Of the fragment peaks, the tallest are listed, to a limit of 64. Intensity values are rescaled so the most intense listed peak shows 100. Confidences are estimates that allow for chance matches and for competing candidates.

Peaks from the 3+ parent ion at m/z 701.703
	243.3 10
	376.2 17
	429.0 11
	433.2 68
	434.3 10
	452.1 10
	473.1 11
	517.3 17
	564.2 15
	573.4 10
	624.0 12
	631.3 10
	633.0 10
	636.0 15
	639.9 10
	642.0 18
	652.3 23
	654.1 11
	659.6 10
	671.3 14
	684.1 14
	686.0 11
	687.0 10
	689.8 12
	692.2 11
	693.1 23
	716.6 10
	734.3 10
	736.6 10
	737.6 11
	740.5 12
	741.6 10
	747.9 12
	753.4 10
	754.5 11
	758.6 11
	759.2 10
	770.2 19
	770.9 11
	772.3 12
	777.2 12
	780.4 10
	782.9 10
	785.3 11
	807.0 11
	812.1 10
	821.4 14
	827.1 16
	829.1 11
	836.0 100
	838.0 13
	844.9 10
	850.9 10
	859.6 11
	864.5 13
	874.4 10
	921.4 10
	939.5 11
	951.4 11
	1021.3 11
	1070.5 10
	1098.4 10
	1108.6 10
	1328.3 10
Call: ADELNQTGQILVEQMGK[+229.1629] (very strong, 99%)
Modified residues: a TMT 6/10/11-plex tag on K17
Monoisotopic mass: 2102.0881 Da
Matched intensity: 37%
Bond coverage: 9 of 16
Source protein: Utrophin (UTRN, P46939)
Residues: 745-761
Observed mass: 2102.087 Da
Residues the ladder does not order: A1-L4, N5-Q6, G8-I10, L11-V12
Annotated peaks:
376.2  y(1) +K[+229.1629]
433.2  y(2) +G
564.2  y(3) +M
692.2  y(4) +Q
821.4  y(5) +E
517.3  y(7)^2 +LV
838.0  y(13)^2
671.3  b(6)
772.3  b(7) +T
1070.5  b(10) +GQI
642.0  b(12)^2 +LV
836.0  b(15)^2 +EQM
864.5  b(16)^2 +G
434.3  y(2)+i

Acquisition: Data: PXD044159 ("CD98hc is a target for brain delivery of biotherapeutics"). Sample species: Homo sapiens. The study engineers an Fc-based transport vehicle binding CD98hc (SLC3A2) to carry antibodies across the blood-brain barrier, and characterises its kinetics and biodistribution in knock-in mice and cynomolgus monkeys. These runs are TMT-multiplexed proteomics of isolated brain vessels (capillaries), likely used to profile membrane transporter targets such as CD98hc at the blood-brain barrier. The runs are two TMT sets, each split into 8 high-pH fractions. Brain capillaries lysed in DDM buffer, sonicated, reduced/alkylated, TCA-precipitated, LysC/trypsin digested, TMT 10-plex labelled, pooled, high-pH reversed-phase fractionated into 8 fractions; LC-MS2/MS3 on Orbitrap Fusion. The digesting enzyme was trypsin. Spectra were acquired by CID fragmentation; the instrument was Orbitrap Fusion. The fragment scans are low resolution (about ±0.5 m/z).